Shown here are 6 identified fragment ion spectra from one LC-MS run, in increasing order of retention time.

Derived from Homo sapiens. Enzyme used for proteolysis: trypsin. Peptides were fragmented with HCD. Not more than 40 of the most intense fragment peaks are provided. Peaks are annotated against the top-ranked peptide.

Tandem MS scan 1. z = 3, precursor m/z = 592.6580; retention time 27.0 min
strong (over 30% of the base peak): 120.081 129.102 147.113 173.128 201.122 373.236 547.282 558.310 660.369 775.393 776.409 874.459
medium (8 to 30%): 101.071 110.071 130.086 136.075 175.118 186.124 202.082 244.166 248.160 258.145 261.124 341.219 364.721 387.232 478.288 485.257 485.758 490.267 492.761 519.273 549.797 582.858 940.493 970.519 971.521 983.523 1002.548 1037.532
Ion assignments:
147.113	y1
248.160	y2
490.267	y5
547.282	y6
660.369	y7
775.393	y8
874.459	y9
558.310	y11^2+
129.102	y1-H2O
130.086	y1-NH3
492.761	y10-H2O^2+
549.797	b9-H2O^2+
261.124	internal PY
341.219	internal IQV
101.071	imm(Q)
136.075	imm(Y)
Proposed sequence: [+43.0058]-KTKPYIQVDIGGGQTK
Match probability: 0.99
Share of listed intensity explained: 50%

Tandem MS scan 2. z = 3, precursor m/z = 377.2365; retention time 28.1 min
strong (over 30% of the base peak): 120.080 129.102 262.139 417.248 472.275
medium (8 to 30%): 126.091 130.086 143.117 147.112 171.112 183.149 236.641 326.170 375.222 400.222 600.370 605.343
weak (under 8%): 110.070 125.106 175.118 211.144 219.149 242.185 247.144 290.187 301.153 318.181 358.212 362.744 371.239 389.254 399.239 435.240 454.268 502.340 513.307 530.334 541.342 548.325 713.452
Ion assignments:
147.112	y1
262.139	y2
375.222	y3
472.275	y4
236.641	y4^2+
600.370	y5
713.452	y6
171.112	b1
318.181	b2
417.248	b3
530.334	b4
129.102	y1-H2O
130.086	y1-NH3
454.268	y4-H2O
301.153	b2-NH3
399.239	b3-H2O
400.222	b3-NH3
513.307	b4-NH3
143.117	a1
290.187	a2
389.254	a3
502.340	a4
183.149	internal PI-CO
211.144	internal PI
219.149	internal FV-CO
242.185	internal IK
247.144	internal FV
326.170	internal PID
120.080	imm(F)
Proposed sequence: [+42.0106]-KFVIKPIDK
Match probability: 0.99
Share of listed intensity explained: 87%

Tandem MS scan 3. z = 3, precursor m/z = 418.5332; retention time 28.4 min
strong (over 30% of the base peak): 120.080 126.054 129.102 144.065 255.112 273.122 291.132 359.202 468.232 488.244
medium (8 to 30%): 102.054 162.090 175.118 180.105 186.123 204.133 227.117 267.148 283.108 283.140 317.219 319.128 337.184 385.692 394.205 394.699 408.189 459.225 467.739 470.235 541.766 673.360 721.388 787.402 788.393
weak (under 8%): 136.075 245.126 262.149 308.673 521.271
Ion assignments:
175.118	y1
262.149	y2
359.202	y3
180.105	y3^2+
488.244	y4
308.673	y5^2+
673.360	y6
337.184	y6^2+
787.402	y7
394.205	y7^2+
467.739	y8^2+
245.126	y2-NH3
470.235	y4-H2O
385.692	y7-NH3^2+
459.225	y8-NH3^2+
186.123	internal GK
102.054	imm(E)
120.080	imm(F)
Proposed sequence: [+43.0058]-EFFNGKEPSR
Match probability: 0.99
Share of listed intensity explained: 50%

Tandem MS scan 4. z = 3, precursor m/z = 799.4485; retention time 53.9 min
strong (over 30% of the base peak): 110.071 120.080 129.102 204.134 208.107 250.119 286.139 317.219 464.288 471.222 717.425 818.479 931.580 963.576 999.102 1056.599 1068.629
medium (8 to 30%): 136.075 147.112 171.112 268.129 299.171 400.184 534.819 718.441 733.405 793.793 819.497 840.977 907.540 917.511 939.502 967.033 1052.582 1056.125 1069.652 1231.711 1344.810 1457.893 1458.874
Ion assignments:
147.112	y1
204.134	y2
317.219	y3
464.288	y4
717.425	y7
818.479	y8
931.580	y9
1068.629	y10
534.819	y10^2+
1231.711	y11
963.576	y17^2+
999.102	y18^2+
1056.125	y19^2+
286.139	b2
400.184	b3
471.222	b4
939.502	b8
1052.582	b9
733.405	b12^2+
917.511	b16^2+
967.033	b17^2+
129.102	y1-H2O
268.129	b2-H2O
793.793	p-NH3^3+
171.112	internal IG
299.171	internal NAL
110.071	imm(H)
120.080	imm(F)
136.075	imm(Y)
Proposed sequence: [+42.0106]-DKNALQNIILYHLTPGVFIGK
Match probability: 0.99
Share of listed intensity explained: 78%

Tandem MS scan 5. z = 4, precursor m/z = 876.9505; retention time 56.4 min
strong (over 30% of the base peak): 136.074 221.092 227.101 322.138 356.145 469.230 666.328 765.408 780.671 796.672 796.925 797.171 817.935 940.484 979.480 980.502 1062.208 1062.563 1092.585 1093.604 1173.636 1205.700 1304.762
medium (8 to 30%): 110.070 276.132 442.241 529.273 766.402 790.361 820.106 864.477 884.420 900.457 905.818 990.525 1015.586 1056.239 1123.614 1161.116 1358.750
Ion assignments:
442.241	y4
529.273	y5
666.328	y6
765.408	y7
864.477	y8
979.480	y9
1092.585	y10
820.106	y23^3+
905.818	y25^3+
221.092	b2
322.138	b3
790.361	b7
356.145	internal PEE
469.230	internal PEEL
110.070	imm(H)
136.074	imm(Y)
Proposed sequence: YGTPEELQELVDTAHSM[+15.9949]GIIVLLDVVHSHASK
Match probability: 0.90
Share of listed intensity explained: 45%

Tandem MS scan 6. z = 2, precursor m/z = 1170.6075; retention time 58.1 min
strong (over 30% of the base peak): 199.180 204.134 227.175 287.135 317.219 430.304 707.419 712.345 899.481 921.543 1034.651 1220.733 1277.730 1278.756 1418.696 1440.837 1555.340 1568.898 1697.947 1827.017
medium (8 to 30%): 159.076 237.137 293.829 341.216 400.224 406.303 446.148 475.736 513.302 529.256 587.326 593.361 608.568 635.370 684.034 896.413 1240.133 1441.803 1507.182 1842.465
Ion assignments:
204.134	y2
317.219	y3
430.304	y4
593.361	y5
707.419	y6
921.543	y8
1277.730	y11
227.175	b2
513.302	b5
1418.696	b13
199.180	a2
287.135	internal TGQ
Proposed sequence: IITGQEEGAYGWITINYLLGK via the M+1 peak
Match probability: 0.85
Also possible: IITGQ[+0.9840]EEGAYGWITINYLLGK (0.05)
Share of listed intensity explained: 41%